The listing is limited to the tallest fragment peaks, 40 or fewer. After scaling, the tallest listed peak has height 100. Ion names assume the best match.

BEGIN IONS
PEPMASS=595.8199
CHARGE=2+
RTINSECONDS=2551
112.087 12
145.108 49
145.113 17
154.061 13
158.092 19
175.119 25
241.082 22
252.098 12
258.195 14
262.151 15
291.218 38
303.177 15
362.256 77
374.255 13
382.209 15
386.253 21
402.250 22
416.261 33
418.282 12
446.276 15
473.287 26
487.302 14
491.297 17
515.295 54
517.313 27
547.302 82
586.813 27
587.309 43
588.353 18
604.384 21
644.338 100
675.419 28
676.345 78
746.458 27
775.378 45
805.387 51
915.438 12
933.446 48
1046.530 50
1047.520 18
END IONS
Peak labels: 175.119 is y1; 303.177 is y2; 416.261 is y3; 547.302 is y4; 676.345 is y5; 805.387 is y6; 933.446 is y7; 258.195 is b1; 386.253 is b2; 515.295 is b3; 644.338 is b4; 775.378 is b5; 158.092 is y1-NH3; 915.438 is y7-H2O; 487.302 is a3; 586.813 is p-H2O++; 587.309 is p-NH3++; 112.087 is imm. R-NH3; 145.108 is intact tag
ID: (itraq4)-LQEEMLQR (confidence 99%)
PTMs: an iTRAQ 4-plex tag on the N-terminus; Elemental formula: C47[13C]3H87N14[15N]O16S; Precursor mass error: +0.5 ppm; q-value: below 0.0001; Protein: Vimentin (VIM, P08670); Protein's organism: Homo sapiens; Measured neutral mass: 1189.625 Da

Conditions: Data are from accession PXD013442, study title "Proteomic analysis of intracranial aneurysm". The material is from Homo sapiens. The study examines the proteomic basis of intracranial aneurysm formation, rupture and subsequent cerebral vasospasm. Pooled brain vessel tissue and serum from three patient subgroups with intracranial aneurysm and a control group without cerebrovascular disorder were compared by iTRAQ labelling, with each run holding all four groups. Sample details: material: brain vessel tissue; groups in itraq mix: control and three intracranial aneurysm subgroups (pooled). Digestion was done with trypsin. Which instrument and fragmentation? LTQ Orbitrap and HCD.